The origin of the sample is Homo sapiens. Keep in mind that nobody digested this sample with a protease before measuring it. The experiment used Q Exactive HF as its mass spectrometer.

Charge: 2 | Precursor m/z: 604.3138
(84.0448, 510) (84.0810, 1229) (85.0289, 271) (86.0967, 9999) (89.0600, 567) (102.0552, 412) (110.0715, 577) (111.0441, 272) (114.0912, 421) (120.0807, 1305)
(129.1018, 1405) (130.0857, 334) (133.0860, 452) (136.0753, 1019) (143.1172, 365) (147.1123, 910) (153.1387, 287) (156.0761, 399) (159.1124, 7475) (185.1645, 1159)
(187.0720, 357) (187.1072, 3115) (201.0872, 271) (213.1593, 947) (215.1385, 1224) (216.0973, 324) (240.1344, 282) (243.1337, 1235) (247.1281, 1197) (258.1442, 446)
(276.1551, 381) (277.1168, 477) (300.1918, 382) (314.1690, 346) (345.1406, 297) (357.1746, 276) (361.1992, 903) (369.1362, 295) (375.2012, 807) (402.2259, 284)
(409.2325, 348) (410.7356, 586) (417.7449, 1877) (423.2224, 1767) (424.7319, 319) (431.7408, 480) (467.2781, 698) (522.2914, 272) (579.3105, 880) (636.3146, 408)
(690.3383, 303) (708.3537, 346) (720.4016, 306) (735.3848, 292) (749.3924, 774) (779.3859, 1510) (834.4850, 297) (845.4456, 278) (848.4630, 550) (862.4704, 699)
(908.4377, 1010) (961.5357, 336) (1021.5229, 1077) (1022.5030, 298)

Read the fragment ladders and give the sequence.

Precursor m/z 604.3138 at 2+ works out to 1206.613 Da neutral mass.

In the y series, reading runs from the C-terminus and begins at water plus a proton (19.018):
y1 147.1123: +128.0945 = K
y2 276.1551: +129.0428 = E
y3 423.2224: +147.0673 = F
y4 522.2914: +99.0690 = V
y5 579.3105: +57.0191 = G
y6 708.3537: +129.0432 = E
y7 779.3859: +71.0322 = A
y8 908.4377: +129.0518 = E
y9 1021.5229: +113.0852 = L/I
Spacing between the final y ion and MH+: 186.10 = a gap consistent with W, or S + V

b ladder, read from the N-terminal end, beginning with a proton (1.007):
b2 187.1072: +186.0999 = a gap consistent with S + V
b3 300.1918: +113.0846 = L/I

So far the sequence reads [186.0999 Da]LEAEGVFEK, with masses in place of the unread parts. L = Leu or Ile.

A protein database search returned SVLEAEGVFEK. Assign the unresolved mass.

Gap 186.0999 -> SV (186.100)
Its calculated mass is 1206.613 Da, and the precursor gives 1206.613.

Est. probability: 99%
Peaks accounted for:
86.0967,immonium L/I
159.1124,a2
187.1072,b2
423.2224,y3
779.3859,y7
129.1018,y1-H2O
120.0807,immonium F
243.1337,internal-LE
84.0810,immonium K-NH3
215.1385,internal-LE-CO
185.1645,internal-VL-CO
1021.5229,y9
908.4377,y8
213.1593,internal-VL
147.1123,y1
579.3105,y5
84.0448,immonium E-H2O
277.1168,internal-FE
258.1442,y2-H2O
102.0552,immonium E
300.1918,b3
276.1551,y2
187.0720,internal-EG
708.3537,y6
314.1690,internal-LEA
130.0857,y1-NH3
690.3383,y6-H2O
357.1746,internal-AEGV
522.2914,y4
201.0872,internal-EA